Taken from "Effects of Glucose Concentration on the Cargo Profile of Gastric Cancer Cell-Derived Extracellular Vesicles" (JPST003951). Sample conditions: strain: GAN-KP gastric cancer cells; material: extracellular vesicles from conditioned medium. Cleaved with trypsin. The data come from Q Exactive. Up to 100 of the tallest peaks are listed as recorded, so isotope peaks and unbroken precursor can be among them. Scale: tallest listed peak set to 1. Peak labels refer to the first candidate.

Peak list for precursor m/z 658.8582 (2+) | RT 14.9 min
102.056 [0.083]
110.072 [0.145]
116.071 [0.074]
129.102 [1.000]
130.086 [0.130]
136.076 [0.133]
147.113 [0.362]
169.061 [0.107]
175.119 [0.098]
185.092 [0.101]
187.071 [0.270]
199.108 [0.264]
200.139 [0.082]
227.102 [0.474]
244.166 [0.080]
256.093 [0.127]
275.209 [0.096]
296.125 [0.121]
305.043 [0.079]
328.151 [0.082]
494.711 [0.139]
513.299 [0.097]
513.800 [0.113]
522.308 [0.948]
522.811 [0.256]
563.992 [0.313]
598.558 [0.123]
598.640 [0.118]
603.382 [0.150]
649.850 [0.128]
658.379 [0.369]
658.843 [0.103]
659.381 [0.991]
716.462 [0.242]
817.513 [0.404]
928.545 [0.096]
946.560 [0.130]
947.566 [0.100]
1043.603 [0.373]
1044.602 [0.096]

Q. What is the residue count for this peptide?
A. 12 amino acid residues.

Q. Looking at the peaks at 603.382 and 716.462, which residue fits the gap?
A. With a residue mass of 113.084, leucine or isoleucine (L/I) matches the gap of 113.080.

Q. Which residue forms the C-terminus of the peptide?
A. It is lysine (K).

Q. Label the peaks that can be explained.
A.
  147.113 y1
  275.209 y2
  603.382 y5
  716.462 y6
  817.513 y7
  946.560 y8
  1043.603 y9
  522.308 y9++
  187.071 b2
  129.102 y1-H2O
  130.086 y1-NH3
  928.545 y8-H2O
  513.299 y9-H2O++
  513.800 y9-NH3++
  169.061 b2-H2O
  256.093 b3-H2O
  102.056 a1
  649.850 p-H2O++
  185.092 int(SP)
  199.108 int(PE-CO)
  227.102 int(PE)
  328.151 int(PET)
  522.811 y9++ isotope
  947.566 y8 isotope
  1044.602 y9 isotope

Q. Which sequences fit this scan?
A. EGSPETLTNLKK, probability 0.99

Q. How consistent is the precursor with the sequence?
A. The m/z calculates to 658.8564, so the error is +2.7 ppm.